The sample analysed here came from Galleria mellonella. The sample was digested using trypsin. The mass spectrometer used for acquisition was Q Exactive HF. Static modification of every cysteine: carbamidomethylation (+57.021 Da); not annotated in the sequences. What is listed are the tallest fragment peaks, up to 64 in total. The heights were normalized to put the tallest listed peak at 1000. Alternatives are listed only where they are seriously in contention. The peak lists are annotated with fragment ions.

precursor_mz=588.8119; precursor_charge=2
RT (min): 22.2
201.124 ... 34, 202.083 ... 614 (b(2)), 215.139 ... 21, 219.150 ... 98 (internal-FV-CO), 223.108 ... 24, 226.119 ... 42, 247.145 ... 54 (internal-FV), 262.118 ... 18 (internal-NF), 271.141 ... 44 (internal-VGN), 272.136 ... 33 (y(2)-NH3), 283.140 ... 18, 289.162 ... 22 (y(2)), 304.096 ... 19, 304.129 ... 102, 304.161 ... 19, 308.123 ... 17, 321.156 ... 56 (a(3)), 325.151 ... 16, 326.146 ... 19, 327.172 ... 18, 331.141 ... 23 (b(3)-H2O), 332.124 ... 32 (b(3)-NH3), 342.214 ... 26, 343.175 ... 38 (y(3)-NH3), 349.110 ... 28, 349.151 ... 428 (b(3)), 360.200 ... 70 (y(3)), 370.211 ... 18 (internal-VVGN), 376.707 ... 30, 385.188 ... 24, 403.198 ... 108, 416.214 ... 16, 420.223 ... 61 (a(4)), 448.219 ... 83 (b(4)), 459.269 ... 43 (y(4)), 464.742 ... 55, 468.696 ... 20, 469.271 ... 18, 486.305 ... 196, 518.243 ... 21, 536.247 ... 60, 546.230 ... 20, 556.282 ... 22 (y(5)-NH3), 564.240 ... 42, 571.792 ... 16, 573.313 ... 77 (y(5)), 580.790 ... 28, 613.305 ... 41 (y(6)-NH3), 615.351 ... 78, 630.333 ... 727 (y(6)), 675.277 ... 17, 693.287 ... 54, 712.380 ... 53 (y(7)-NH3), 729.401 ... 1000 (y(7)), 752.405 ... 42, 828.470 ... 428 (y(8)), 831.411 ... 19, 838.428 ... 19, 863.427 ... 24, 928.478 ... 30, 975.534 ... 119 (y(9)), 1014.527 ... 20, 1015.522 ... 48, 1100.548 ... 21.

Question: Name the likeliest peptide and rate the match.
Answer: SNFVVGNVANR
Estimated probability: 99%
Runners-up: none found